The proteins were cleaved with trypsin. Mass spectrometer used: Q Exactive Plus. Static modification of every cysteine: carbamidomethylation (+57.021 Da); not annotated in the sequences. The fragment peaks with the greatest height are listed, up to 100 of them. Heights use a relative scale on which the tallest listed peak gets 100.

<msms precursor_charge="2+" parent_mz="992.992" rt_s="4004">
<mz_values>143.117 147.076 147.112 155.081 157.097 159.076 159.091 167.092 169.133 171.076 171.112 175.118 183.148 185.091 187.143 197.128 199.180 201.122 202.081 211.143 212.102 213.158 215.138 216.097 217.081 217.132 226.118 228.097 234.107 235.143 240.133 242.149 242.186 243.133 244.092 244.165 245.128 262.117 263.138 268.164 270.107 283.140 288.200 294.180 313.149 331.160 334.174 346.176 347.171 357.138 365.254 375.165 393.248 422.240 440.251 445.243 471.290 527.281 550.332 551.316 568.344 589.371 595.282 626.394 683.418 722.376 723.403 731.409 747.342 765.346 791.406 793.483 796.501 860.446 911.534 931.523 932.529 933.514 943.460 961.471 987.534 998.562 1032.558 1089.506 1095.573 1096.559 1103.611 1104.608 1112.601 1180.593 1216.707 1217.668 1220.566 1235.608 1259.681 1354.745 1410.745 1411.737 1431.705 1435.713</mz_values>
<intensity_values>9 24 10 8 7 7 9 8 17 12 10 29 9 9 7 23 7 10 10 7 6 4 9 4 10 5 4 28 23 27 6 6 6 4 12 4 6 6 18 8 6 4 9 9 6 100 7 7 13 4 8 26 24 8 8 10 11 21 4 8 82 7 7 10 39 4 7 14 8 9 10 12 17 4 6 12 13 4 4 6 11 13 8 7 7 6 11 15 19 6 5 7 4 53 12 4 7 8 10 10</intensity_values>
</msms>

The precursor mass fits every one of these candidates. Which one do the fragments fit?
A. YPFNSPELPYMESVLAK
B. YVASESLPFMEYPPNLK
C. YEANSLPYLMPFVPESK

The answer is YVASESLPFMEYPPNLK, option B. How many b and y ions does each candidate match? 1 for A, 9 for B and 1 for C.

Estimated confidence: very strong, 99%
Interpreted peaks: 568.344 is y5; 1235.608 is y10; 235.143 is a2; 263.138 is b2; 731.409 is y6; 471.290 is y4; 147.112 is y1; 1435.713 is y12; 445.243 is int SLPF; 551.316 is y5-17; 422.240 is int PPNL; 334.174 is b3; 242.186 is y2-18; 245.128 is b2-18; 860.446 is y7